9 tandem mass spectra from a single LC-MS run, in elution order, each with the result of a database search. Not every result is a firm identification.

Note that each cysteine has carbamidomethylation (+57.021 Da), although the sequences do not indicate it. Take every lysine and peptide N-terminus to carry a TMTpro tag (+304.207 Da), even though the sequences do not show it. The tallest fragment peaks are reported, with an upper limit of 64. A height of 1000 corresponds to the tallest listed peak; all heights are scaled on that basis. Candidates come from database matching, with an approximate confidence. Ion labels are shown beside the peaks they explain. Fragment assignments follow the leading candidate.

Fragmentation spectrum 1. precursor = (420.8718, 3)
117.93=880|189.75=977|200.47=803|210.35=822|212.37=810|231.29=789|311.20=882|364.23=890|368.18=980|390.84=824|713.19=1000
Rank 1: unknown

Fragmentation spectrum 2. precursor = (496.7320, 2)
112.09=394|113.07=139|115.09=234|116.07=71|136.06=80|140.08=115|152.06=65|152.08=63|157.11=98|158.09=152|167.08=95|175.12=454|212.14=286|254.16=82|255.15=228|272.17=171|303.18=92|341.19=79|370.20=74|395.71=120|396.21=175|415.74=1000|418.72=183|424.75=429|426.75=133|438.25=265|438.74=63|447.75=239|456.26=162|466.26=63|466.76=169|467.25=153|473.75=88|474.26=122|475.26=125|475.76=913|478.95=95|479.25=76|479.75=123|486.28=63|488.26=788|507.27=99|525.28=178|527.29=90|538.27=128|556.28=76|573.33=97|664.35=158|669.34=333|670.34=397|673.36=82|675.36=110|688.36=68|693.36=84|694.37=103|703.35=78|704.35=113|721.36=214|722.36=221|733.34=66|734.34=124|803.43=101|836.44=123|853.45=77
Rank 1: unknown

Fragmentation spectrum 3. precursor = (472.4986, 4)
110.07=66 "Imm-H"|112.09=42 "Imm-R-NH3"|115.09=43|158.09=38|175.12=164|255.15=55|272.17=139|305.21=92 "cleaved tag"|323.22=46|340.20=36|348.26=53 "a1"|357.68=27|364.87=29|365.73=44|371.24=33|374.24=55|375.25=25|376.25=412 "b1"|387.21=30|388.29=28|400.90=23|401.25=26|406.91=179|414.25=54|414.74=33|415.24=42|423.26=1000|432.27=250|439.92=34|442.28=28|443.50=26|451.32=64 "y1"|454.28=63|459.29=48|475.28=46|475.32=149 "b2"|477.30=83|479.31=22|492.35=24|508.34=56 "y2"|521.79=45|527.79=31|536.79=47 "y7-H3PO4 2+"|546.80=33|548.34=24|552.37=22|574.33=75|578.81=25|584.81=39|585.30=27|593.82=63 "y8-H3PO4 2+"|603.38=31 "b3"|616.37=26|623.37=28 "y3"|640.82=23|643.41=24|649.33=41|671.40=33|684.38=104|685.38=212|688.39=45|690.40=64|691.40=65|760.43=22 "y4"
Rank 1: AVQNS[+79.9663]SRHDGK
Reliability: 50%
Other contenders: AVQNSS[+79.9663]RHDGK (prob. 50%)
The fragments leave the site open.
Species: Homo sapiens

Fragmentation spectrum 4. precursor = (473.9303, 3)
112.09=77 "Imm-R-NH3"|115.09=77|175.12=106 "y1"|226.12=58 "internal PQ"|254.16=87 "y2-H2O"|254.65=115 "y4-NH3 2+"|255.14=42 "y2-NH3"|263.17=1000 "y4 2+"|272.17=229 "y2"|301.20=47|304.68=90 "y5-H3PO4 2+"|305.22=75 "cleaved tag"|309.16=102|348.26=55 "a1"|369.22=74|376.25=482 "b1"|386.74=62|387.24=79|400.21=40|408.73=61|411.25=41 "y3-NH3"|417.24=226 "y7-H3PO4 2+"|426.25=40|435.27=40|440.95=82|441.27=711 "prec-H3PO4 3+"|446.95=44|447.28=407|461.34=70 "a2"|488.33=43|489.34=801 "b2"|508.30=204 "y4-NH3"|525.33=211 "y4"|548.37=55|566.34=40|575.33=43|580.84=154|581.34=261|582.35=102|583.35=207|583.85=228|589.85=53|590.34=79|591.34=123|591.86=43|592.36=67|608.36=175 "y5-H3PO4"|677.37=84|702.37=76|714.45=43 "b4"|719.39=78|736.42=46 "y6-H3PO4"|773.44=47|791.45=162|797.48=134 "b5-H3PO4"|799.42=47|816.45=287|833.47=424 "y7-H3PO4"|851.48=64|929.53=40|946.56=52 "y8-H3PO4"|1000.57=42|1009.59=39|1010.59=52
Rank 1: ALPQT[+79.9663]PRPR
Reliability: 95%
Other contenders: none
Monoisotopic mass: 1418.7720 Da | Species: Homo sapiens | Residues whose order the peaks leave open: P3-Q4, P6-R7

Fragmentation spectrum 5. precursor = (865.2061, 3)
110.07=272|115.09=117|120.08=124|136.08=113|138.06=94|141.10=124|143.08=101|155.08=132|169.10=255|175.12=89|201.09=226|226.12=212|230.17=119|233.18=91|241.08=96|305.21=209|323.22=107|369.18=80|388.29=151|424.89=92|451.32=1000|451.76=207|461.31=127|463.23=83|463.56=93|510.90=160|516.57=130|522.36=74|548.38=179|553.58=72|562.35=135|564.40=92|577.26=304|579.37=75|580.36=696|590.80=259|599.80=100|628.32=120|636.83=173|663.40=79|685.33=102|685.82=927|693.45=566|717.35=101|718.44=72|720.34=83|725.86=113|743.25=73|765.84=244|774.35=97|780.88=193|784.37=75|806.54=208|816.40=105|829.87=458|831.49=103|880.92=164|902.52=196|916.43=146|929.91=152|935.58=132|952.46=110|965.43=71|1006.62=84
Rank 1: no peptide assigned

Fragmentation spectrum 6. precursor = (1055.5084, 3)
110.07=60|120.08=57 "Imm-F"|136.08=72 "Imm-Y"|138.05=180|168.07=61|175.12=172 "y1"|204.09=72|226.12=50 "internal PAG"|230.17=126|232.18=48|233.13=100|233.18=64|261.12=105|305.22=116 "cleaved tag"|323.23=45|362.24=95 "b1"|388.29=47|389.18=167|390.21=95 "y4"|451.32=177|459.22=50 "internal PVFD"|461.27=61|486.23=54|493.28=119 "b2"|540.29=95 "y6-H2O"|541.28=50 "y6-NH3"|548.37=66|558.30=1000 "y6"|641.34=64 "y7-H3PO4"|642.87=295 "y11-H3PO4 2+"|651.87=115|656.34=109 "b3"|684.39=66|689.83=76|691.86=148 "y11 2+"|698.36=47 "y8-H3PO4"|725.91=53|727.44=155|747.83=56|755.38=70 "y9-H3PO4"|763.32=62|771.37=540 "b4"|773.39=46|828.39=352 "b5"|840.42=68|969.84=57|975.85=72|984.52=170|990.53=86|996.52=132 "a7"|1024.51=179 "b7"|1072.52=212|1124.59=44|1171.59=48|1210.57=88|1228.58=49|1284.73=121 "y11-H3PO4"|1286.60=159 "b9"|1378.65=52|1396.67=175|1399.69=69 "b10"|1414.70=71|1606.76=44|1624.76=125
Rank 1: GMYDGPVFDLTTT[+79.9663]PKGGT[+79.9663]PAGSAR
Reliability: 85%
Other contenders: GMYDGPVFDLT[+79.9663]TTPKGGT[+79.9663]PAGSAR (prob. 5%); GMYDGPVFDLTT[+79.9663]TPKGGT[+79.9663]PAGSAR (prob. 5%)
The fragments leave the site open.
Monoisotopic mass: 3163.4948 Da | Species: Homo sapiens | Residues whose order the peaks leave open: P6-V7, F8-D9, T11-T13, P14-T18, P19-A20, G21-A23

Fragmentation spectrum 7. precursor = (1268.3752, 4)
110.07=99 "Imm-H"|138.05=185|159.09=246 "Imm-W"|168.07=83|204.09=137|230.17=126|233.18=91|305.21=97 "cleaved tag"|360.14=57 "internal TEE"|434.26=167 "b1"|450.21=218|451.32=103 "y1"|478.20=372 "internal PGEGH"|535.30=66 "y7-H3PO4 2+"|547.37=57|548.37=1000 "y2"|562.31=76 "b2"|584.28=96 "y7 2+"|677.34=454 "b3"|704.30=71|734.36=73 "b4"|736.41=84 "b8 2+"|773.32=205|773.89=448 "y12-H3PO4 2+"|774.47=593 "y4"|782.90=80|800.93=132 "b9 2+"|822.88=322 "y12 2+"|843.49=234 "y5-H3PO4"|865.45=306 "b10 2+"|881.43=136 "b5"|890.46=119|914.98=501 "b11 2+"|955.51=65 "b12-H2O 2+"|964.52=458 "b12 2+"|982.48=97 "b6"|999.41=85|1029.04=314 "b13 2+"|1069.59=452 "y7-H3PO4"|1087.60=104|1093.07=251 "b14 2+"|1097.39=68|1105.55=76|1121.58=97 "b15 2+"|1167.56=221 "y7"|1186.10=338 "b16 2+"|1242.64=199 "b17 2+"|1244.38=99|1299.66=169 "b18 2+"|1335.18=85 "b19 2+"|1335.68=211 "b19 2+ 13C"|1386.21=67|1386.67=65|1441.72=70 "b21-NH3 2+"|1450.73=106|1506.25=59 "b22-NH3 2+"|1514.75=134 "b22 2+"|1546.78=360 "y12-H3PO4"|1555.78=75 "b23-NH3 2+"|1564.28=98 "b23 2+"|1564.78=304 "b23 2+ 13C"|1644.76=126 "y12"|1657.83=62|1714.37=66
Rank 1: EQDGFTGKEEVVEQGELNATEEVWIPGEGHPES[+79.9663]PEPK
Reliability: 99%
Other contenders: none
Monoisotopic mass: 5069.4641 Da | Species: Homo sapiens | Residues whose order the peaks leave open: G7-K8, T20-E22, W24-I25, P26-H30, P31-S33, P34-E35

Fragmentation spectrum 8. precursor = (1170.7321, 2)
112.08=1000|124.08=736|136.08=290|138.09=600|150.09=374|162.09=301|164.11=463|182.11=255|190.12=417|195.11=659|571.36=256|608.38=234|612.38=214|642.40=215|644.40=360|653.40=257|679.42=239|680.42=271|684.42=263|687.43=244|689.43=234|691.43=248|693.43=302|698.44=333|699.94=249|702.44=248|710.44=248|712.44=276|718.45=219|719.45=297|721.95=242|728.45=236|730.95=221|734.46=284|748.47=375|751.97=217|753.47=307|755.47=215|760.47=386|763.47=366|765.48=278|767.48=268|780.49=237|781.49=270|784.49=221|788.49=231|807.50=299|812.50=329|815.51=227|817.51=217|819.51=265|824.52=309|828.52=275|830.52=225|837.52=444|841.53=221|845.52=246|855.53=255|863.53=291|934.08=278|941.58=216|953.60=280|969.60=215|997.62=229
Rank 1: unknown

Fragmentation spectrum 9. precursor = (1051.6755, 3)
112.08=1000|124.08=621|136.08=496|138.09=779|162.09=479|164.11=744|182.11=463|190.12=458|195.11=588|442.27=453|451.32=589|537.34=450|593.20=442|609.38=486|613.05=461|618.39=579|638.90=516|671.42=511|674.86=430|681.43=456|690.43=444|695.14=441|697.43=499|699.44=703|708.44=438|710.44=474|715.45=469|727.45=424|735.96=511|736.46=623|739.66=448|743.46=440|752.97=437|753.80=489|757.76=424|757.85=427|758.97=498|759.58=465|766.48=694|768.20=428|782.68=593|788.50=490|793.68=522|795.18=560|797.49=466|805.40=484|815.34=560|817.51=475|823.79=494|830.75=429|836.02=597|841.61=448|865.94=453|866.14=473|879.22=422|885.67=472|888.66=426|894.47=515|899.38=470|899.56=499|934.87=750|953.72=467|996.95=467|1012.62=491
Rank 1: no reliable match

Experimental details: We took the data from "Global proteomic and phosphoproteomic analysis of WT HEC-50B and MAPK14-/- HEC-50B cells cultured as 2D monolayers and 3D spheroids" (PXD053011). Species of origin: Homo sapiens. Experimental condition: strain: HEC-50B; material: cells; time: 12 days culture; extract: phosphopeptides (Fe-NTA enrichment); mixed conditions: wild type and MAPK14 knockout, 2D monolayer and 3D spheroid; fraction: 4. Cleavage enzyme: trypsin. MS2 spectra: HCD, acquired on Orbitrap Exploris 480.